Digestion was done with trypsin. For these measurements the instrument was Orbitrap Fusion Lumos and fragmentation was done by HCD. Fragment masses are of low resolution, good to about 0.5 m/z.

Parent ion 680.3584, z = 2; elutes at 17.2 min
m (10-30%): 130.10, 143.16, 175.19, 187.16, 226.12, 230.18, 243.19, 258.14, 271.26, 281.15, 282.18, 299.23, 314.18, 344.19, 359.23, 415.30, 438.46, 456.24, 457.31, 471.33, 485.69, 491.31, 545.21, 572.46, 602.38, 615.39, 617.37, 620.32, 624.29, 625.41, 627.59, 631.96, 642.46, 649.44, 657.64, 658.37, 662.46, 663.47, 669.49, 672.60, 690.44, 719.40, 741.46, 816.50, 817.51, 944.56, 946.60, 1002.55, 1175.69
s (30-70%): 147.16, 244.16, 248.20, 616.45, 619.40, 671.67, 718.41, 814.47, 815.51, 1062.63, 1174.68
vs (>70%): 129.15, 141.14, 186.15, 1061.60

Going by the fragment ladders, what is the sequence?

The precursor m/z of 680.3584 at charge 2+ translates to a neutral mass of 1358.702 Da.

y ladder, starting at 19.018 for water plus a proton, read from the C-terminus:
y1 147.16: +128.14 = K/Q
y2 248.20: +101.04 = T
y4 491.31: +243.11 = a gap that could be D + K/Q, or E + N, or G + W, or R + S
y(n) 619.40: +128.09 = a gap that could be K/Q, or A + G
y(n) 718.41: +99.01 = V
y(n) 817.51: +99.10 = V
y(n) 946.60: +129.09 = E
y(n) 1061.60: +115.00 = D
y(n) 1174.68: +113.08 = L/I
What remains between the final y ion and the whole peptide (MH+)? 185.03 = K/Q with the terminal +57.02

Series: b; read from: N-terminus; start: a proton (1.007):
b1 186.15: +185.14 = K/Q with the terminal +57.02
b2 299.23: +113.08 = L/I
b(n) 642.46: +343.23 = a gap that this step does not resolve
b(n) 741.46: +99.00 = V

Combined: [Carbamidomethyl]-(K/Q)LDEVV{128.09}{243.11}T(K/Q). These steps give only the mass of each gap. Read L as L or I.

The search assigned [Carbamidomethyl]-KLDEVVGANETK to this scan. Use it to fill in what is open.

GA accounts for the 128.09 gap (calc. 128.059).
NE accounts for the 243.11 gap (calc. 243.086).
Peptide mass: 1358.704 Da (calculated).

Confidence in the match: 85%
Assignments: 147.16: y1, 248.20: y2, 491.31: y4, 619.40: y6, 718.41: y7, 817.51: y8, 946.60: y9, 1061.60: y10, 1174.68: y11, 186.15: b1, 299.23: b2, 642.46: b5, 741.46: b6, 129.15: y1-H2O, 230.18: y2-H2O, 359.23: y3-H2O, 602.38: y6-NH3, 625.41: b5-NH3, 271.26: a2, 671.67: precursor-H2O(2+), 620.32: y6 isotope, 719.40: y7 isotope, 1062.63: y10 isotope, 1175.69: y11 isotope